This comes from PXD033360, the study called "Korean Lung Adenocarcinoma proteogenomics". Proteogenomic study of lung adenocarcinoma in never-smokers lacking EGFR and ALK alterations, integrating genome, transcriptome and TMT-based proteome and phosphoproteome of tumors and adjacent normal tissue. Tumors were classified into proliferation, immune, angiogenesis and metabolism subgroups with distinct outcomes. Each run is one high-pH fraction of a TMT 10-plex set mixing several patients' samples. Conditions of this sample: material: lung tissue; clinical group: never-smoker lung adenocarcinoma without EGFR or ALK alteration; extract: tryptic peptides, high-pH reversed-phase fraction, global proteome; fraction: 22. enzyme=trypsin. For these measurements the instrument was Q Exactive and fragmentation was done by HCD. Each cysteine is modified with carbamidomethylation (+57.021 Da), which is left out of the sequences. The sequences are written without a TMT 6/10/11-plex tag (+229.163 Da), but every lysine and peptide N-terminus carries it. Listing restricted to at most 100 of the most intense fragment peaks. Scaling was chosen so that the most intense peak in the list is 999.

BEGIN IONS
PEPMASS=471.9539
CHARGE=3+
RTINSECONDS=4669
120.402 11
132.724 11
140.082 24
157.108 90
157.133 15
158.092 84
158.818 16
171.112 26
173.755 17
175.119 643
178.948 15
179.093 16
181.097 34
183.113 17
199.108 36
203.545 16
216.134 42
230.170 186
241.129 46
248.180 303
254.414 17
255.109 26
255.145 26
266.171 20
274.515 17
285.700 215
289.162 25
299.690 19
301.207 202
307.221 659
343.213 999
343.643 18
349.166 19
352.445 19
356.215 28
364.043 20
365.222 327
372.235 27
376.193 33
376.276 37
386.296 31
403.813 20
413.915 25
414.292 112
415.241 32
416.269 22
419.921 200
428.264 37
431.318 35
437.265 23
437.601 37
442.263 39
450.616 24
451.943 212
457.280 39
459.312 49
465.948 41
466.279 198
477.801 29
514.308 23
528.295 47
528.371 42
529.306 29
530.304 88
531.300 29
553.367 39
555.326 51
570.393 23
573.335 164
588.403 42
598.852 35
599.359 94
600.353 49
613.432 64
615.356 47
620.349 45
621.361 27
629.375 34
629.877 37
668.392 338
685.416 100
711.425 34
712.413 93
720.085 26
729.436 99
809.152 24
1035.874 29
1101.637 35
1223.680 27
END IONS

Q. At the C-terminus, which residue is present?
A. Arginine [R].

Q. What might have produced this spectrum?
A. ALRDPTVTRR, very strong

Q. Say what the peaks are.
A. 157.108 (y1-H2O) | 158.092 (y1-NH3) | 171.112 (PT-CO internal) | 175.119 (y1) | 181.097 (PT-H2O internal) | 199.108 (PT internal) | 230.170 (whole tag) | 266.171 (y4²⁺) | 285.700 (b3²⁺) | 301.207 (b1) | 343.213 (b4²⁺) | 356.215 (y6-H2O²⁺) | 365.222 (y6²⁺) | 386.296 (a2) | 414.292 (b2) | 415.241 (y3-NH3) | 442.263 (b6²⁺) | 465.948 (precursor-H2O³⁺) | 466.279 (precursor-NH3³⁺) | 514.308 (y4-NH3) | 553.367 (b3-NH3) | 555.326 (PTVTR internal) | 570.393 (b3) | 615.356 (y5-NH3) | 668.392 (b4-NH3) | 685.416 (b4) | 711.425 (y6-H2O) | 712.413 (y6-NH3) | 729.436 (y6)

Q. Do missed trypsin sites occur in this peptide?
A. 2, on the C-terminal side of R3 and R9.